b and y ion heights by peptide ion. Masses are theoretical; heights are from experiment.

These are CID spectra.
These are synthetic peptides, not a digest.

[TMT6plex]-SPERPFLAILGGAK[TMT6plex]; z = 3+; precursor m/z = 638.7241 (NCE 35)
317.202 | 10 <b1> / 350.203 | 8 <b4²⁺>
376.276 | 14 <y1> / 447.313 | 7 <y2>
472.264 | 4 <b6²⁺> / 504.334 | 25 <y3>
528.806 | 8 <b7²⁺> / 543.298 | 11 <b3>
561.356 | 100 <y4> / 564.324 | 51 <b8²⁺>
608.387 | 2 <y10²⁺> / 620.866 | 65 <b9²⁺>
674.440 | 44 <y5> / 677.408 | 73 <b10²⁺>
686.437 | 18 <y11²⁺> / 699.399 | 3 <b4>
705.919 | 29 <b11²⁺> / 734.430 | 14 <b12²⁺>
769.948 | 16 <b13²⁺> / 787.524 | 12 <y6>
799.485 | 59 <y13²⁺> / 858.561 | 10 <y7>
971.645 | 2 <y8> / 1056.604 | 2 <b7>
1127.641 | 8 <b8> / 1215.766 | 7 <y10>
1240.725 | 8 <b9> / 1353.809 | 2 <b10>

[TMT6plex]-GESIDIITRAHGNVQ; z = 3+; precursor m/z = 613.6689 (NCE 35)
246.145 | 8 <y2> / 360.188 | 2 <y3>
416.234 | 5 <b2> / 417.209 | 5 <y4>
441.731 | 3 <y8²⁺> / 498.273 | 5 <y9²⁺>
503.266 | 6 <b3> / 554.268 | 10 <y5>
554.815 | 21 <y10²⁺> / 625.305 | 3 <y6>
643.369 | 26 <b10²⁺> / 668.870 | 3 <y12²⁺>
712.386 | 100 <y13²⁺> / 731.377 | 52 <b5>
740.409 | 19 <b12²⁺> / 781.406 | 6 <y7>
797.431 | 82 <b13²⁺> / 844.461 | 21 <b6>
846.965 | 100 <b14²⁺> / 882.454 | 15 <y8>
957.545 | 3 <b7> / 995.538 | 5 <y9>

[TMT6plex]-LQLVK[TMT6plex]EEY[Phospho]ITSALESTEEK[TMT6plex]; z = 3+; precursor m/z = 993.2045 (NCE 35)
343.254 | 11 <b1> / 376.276 | 39 <y1>
411.724 | 2 <y5²⁺> / 471.313 | 15 <b2>
476.245 | 3 <y6²⁺> / 505.318 | 24 <y2>
520.865 | 16 <b5²⁺> / 532.787 | 2 <y7²⁺>
568.306 | 3 <y8²⁺> / 584.397 | 15 <b3>
585.387 | 30 <b6²⁺> / 611.822 | 4 <y9²⁺>
634.361 | 22 <y3> / 649.908 | 24 <b7²⁺>
662.346 | 6 <y10²⁺> / 683.465 | 19 <b4>
718.888 | 9 <y11²⁺> / 735.409 | 32 <y4>
771.423 | 55 <b8²⁺> / 822.441 | 74 <y5>
827.965 | 44 <b9²⁺> / 840.403 | 4 <y12²⁺>
878.489 | 25 <b10²⁺> / 904.924 | 39 <y13²⁺>
922.005 | 15 <b11²⁺> / 951.483 | 75 <y6>
957.523 | 50 <b12²⁺> / 969.445 | 24 <y14²⁺>
1014.065 | 34 <b13²⁺> / 1040.723 | 10 <b5>
1064.567 | 51 <y7> / 1078.586 | 100 <b14²⁺>
1122.102 | 21 <b15²⁺> / 1135.604 | 30 <y8>
1148.074 | 18 <y15²⁺> / 1169.766 | 8 <b6>
1172.626 | 6 <b16²⁺> / 1197.608 | 13 <y16²⁺>
1222.636 | 26 <y9> / 1237.148 | 20 <b17²⁺>
1254.150 | 16 <y17²⁺> / 1298.808 | 8 <b7>
1301.669 | 41 <b18²⁺> / 1323.684 | 28 <y10>
1436.768 | 10 <y11> / 1541.838 | 4 <b8>
1654.922 | 5 <b9> / 1679.798 | 4 <y12>
1755.970 | 3 <b10> / 1808.840 | 1 <y13>

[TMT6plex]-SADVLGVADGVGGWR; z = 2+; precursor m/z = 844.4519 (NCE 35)
317.202 | 4 <b1> / 388.239 | 4 <b2>
418.220 | 1 <y3> / 458.735 | 3 <y9²⁺>
475.241 | 3 <y4> / 503.266 | 51 <b3>
543.788 | 2 <y11²⁺> / 574.310 | 3 <y5>
602.335 | 17 <b4> / 631.331 | 100 <y6>
715.419 | 20 <b5> / 746.358 | 6 <y7>
772.440 | 14 <b6> / 817.395 | 14 <y8>
871.509 | 14 <b7> / 916.464 | 4 <y9>
942.546 | 8 <b8> / 973.485 | 20 <y10>
1057.573 | 65 <b9> / 1086.569 | 15 <y11>
1114.594 | 3 <b10> / 1185.637 | 36 <y12>
1213.663 | 6 <b11> / 1270.684 | 2 <b12>
1300.664 | 5 <y13> / 1327.706 | 2 <b13>
1371.702 | 4 <y14> / 1513.785 | 4 <b14>

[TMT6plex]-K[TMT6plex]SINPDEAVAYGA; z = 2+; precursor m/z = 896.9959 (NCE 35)
557.337 | 19 <b6²⁺> / 587.428 | 1 <b1>
621.858 | 14 <b7²⁺> / 657.377 | 44 <b8²⁺>
706.911 | 57 <b9²⁺> / 742.430 | 100 <b10²⁺>
787.544 | 2 <b3> / 823.961 | 28 <b11²⁺>
852.472 | 22 <b12²⁺> / 901.587 | 3 <b4>
1113.667 | 3 <b6> / 1242.709 | 2 <b7>
1313.747 | 2 <b8> / 1412.815 | 2 <b9>
1483.852 | 1 <b10>

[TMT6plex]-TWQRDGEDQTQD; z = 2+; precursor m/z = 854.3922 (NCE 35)
331.218 | 2 <b1> / 363.151 | 1 <y3>
491.210 | 2 <y4> / 517.297 | 3 <b2>
551.778 | 10 <b7²⁺> / 606.237 | 1 <y5>
609.291 | 100 <b8²⁺> / 645.356 | 5 <b3>
673.320 | 10 <b9²⁺> / 723.844 | 11 <b10²⁺>
787.873 | 41 <b11²⁺> / 792.301 | 7 <y7>
801.457 | 4 <b4> / 916.484 | 31 <b5>
973.505 | 1 <b6> / 1063.429 | 4 <y9>
1102.548 | 5 <b7> / 1191.487 | 1 <y10>
1217.575 | 17 <b8> / 1345.633 | 3 <b9>
1377.567 | 4 <y11> / 1446.681 | 2 <b10>

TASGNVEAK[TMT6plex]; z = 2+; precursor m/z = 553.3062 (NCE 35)
173.092 | 1 <b2> / 260.124 | 2 <b3>
376.276 | 30 <y1> / 395.237 | 1 <y5²⁺>
423.748 | 2 <y6²⁺> / 431.188 | 7 <b5>
447.313 | 45 <y2> / 467.264 | 35 <y7²⁺>
502.782 | 4 <y8²⁺> / 530.257 | 27 <b6>
576.355 | 100 <y3> / 659.299 | 8 <b7>
675.424 | 18 <y4> / 730.337 | 7 <b8>
789.467 | 4 <y5> / 846.488 | 7 <y6>
933.520 | 6 <y7>